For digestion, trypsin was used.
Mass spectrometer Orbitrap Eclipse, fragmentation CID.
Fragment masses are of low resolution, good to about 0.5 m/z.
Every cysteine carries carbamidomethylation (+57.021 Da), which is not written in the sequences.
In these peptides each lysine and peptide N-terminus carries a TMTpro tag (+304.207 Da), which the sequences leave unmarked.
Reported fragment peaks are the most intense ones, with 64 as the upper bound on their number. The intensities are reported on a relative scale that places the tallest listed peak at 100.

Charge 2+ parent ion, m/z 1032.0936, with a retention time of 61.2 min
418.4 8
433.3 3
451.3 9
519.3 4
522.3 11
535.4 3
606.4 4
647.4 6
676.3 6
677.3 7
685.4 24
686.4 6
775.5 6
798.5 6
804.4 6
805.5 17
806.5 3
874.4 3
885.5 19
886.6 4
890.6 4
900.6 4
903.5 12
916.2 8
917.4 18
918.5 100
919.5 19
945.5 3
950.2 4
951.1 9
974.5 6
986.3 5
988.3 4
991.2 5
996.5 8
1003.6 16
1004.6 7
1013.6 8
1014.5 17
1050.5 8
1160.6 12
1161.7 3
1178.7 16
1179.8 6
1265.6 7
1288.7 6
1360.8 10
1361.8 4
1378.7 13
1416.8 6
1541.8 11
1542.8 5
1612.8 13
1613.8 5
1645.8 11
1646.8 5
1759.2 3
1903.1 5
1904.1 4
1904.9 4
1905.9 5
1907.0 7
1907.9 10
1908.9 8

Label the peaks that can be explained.
451.3	y1+
522.3	y2+
685.4	y3+
798.5	y4+
1013.6	y6+
1160.6	y7+
1288.7	y8+
1416.8	y9+
1645.8	y11+
418.4	b1+
519.3	b2+
647.4	b3+
775.5	b4+
903.5	b5+
1050.5	b6+
1178.7	b7+
1265.6	b8+
1378.7	b9+
1541.8	b10+
1612.8	b11+
433.3	y1-H2O+
996.5	y6-NH3+
1360.8	b9-H2O+
885.5	y5+ or b5-H2O+
686.4	y3+ M+1
1179.8	b7+ M+1
1542.8	b10+ M+1
1613.8	b11+ M+1
1646.8	y11+ M+1

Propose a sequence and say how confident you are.
ITQQQFQSIYAK 99%

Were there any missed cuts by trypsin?
No.

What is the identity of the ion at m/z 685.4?
Assignment for m/z 685.4: y3+, i.e. the last 3 residues (YAK), charge 1+.

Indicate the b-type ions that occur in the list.
b1, b2, b3, b4, b5, b6, b7, b8, b9, b10 and b11.